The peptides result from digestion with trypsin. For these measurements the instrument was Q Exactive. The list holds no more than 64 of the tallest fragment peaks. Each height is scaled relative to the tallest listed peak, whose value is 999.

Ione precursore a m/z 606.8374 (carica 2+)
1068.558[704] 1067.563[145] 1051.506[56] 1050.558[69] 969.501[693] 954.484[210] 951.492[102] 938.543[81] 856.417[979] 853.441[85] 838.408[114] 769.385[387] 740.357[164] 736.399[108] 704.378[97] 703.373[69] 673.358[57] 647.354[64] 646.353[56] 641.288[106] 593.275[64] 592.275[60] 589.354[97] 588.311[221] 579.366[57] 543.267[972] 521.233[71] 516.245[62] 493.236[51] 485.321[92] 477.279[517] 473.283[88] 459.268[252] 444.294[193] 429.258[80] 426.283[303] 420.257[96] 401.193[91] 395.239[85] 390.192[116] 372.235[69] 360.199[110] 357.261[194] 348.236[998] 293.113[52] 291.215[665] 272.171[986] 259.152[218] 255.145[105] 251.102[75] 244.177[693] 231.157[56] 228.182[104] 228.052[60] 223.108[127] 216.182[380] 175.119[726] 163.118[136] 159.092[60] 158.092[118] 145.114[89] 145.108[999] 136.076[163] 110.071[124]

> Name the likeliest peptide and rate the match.
1. [+144.1021]-VISYEEGK[+144.1021], probability 0.99

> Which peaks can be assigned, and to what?
145.11: intact tag, 348.24: y2, 856.42: y6, 244.18: b1, 969.50: y7, 291.22: y1, 477.28: y3, 769.39: y5, 216.18: a1, 426.28: b3-H2O, 459.27: y3-H2O, 588.31: y4-H2O, 357.26: b2, 444.29: b3, 136.08: immonium Y, 223.11: internal SY-CO, 838.41: y6-H2O, 736.40: b5, 951.49: y7-H2O, 251.10: internal SY, 293.11: internal YE

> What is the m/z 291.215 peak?
Ion y1 is the peak at m/z 291.215: the last residue (K), charge 1+.

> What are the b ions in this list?
b1, b2, b3 and b5.

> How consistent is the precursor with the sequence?
The theoretical value, m/z 606.8393, yields a relative error of -3.2 ppm.

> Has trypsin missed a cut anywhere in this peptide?
No, none.